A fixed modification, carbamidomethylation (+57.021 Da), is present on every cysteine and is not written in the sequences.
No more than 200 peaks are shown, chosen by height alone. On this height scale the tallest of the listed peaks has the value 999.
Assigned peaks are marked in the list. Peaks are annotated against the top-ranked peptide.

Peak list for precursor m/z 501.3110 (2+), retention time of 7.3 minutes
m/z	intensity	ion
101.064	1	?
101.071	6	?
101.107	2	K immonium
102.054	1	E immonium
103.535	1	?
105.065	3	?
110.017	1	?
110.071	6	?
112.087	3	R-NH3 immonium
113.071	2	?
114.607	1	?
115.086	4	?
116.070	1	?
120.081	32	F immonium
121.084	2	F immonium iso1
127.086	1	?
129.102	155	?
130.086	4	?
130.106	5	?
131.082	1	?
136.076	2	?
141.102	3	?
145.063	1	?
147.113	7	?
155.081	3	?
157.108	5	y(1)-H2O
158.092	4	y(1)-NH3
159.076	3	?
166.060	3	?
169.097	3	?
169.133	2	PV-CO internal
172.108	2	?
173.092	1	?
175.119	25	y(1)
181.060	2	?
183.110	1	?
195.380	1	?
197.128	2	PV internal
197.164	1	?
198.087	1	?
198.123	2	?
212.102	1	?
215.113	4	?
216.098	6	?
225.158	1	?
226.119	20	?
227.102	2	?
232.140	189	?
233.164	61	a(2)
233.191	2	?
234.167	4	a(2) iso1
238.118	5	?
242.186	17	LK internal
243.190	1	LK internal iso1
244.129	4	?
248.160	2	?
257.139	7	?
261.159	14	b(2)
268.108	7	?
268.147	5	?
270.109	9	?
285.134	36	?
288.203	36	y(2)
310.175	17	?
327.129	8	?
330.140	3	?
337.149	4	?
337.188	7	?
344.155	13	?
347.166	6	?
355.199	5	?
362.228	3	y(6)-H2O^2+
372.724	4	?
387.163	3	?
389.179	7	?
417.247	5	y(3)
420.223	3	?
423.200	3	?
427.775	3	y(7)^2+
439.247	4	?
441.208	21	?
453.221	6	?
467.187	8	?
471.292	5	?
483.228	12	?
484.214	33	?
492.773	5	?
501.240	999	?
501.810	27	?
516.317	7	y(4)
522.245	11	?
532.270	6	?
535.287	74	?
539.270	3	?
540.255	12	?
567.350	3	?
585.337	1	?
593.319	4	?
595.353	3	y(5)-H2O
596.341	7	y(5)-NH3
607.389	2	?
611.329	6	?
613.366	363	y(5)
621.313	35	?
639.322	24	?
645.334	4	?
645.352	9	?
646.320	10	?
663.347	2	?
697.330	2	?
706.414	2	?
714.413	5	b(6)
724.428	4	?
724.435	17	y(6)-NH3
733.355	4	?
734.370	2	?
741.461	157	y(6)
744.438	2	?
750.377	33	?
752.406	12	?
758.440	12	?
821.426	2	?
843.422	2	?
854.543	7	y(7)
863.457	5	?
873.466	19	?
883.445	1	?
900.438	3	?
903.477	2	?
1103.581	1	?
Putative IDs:
1. FLKPVELR - secure
Modified residues: none; Molecular formula: C48H80N12O11; Calculated mass: 1000.6070 Da; Intensity explained: 28%; Cleavages seen: 7 of 7; Precursor neutral mass: 1000.607 Da; Stretches of unproven order: none
Looks chimeric with: FHPASVLSQPQYK (3+), giving 147.113 (y(1)) | 285.134 (b(2)) | 310.175 (y(2)) | 453.221 (b(4)) | 535.287 (y(4)) | 540.255 (b(5)) | 639.322 (b(6)) | 663.347 (y(5)) | 750.377 (y(6)) | 752.406 (b(7)) | 863.457 (y(7))

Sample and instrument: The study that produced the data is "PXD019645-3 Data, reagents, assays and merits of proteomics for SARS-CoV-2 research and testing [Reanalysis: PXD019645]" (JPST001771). Recorded for this sample: material: cells. The peptides come from proteins digested with trypsin. Instrument for these spectra: Orbitrap Fusion Lumos.